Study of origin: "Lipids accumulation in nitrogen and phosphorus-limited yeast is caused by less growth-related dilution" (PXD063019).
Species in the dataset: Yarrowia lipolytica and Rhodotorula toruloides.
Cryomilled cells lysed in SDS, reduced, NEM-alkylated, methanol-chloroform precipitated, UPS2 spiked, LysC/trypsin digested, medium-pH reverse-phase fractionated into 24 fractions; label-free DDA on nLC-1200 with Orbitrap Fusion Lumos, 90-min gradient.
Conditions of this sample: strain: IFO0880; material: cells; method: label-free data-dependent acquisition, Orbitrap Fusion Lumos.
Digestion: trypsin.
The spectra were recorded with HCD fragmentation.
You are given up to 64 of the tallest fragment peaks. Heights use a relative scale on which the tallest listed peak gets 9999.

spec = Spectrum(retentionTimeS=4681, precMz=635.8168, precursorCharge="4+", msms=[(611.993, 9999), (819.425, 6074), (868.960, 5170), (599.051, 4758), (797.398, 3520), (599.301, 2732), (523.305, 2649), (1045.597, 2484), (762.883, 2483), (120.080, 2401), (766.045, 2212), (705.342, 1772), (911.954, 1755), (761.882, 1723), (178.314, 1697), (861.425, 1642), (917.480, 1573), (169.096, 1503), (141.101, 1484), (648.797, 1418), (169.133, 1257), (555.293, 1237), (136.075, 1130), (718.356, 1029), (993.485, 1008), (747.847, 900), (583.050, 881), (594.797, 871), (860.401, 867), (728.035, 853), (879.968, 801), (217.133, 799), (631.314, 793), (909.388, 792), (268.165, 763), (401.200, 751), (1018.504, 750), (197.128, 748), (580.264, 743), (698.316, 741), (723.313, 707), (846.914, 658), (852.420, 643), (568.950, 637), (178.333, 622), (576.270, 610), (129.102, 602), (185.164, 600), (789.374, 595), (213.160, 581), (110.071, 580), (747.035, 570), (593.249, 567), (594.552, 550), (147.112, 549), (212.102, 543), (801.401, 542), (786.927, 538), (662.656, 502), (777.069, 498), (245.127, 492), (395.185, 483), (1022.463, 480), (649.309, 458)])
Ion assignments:
y5 576.27
y6 +M[Oxidation] 723.31
y7 +W 909.39
y8 +I 1022.46
y9++ +H 580.26
y10++ +H 648.80
y11++ +L 705.34
y12++ +L 761.88
y13++ +A 797.40
y14++ +Q 861.43
y15++ +T 911.95
y16++ +Y 993.49
y16+++ 662.66
y18+++ +PV 728.04
y19+++ +G 747.04
y20+++ +G 766.05
y21++++ +P 599.05
b2 +FP 245.13
b6 555.29
b7 +Y 718.36
b10 +TQA 1018.50
b21+++ 789.37
y14-H2O++ 852.42
b8-H2O 801.40
a2 217.13
prec-H2O++++ 631.31
int. PGG 212.10
imm H 110.07
imm F 120.08
imm Y 136.08
y21++++ iso1 599.30
Putative peptide: FPGGPVYTQALLHHIWM[Oxidation]ESQGR
Confidence: very high
Could also be: n/a
PTMs: oxidation on M17; Precursor error: -1.9 ppm; Explained intensity: 44%; Cleavages seen: 17 of 21; Stretches of unproven order: P5-V6, E18-G21